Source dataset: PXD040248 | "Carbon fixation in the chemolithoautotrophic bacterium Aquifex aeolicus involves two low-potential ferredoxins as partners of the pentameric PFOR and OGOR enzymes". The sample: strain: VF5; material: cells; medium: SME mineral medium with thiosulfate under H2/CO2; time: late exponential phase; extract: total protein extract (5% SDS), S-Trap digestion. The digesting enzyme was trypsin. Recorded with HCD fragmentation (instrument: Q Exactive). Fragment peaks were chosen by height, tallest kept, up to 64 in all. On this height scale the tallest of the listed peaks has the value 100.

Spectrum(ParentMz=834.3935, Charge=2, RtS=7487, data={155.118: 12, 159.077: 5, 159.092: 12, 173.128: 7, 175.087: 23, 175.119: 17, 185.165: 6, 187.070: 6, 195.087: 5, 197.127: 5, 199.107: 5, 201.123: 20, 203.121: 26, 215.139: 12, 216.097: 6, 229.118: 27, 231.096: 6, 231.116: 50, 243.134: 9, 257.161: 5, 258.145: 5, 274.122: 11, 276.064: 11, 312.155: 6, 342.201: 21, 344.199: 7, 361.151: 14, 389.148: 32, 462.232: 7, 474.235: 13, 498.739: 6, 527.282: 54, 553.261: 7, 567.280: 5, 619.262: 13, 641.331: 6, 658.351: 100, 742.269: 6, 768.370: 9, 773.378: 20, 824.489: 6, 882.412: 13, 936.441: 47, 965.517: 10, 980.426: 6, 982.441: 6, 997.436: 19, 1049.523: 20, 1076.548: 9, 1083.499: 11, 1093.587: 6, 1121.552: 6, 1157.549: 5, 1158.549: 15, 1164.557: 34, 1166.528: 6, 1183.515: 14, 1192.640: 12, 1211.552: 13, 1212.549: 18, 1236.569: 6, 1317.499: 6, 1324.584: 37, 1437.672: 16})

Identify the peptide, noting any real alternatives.
* VMIC(+57.02)DIYDPVTGER - high

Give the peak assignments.
658.351 y6+, 231.116 b2+, 936.441 y8+, 1324.584 y11+, 1164.557 y10+, 389.148 internal IC(+57.02)D, 229.118 internal DI, 203.121 a2+, 773.378 y7+, 1049.523 y9+, 201.123 internal VT, 175.119 y1+, 1437.672 y12+, 619.262 b5+, 276.064 internal C(+57.02)D, 274.122 internal IC(+57.02), 173.128 internal VT-CO, 462.232 y4+, 344.199 b3+, 641.331 y6-NH3+, 187.070 internal GE, 312.155 internal DPV, 159.077 internal TG, 258.145 internal VTG, 197.127 internal PV

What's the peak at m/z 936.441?
The ion observed at m/z 936.441 is y8+. It represents the last 8 residues (YDPVTGER), charge 1+.

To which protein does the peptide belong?
Glutamine synthetase (glnA, O66514), residues 90 to 103.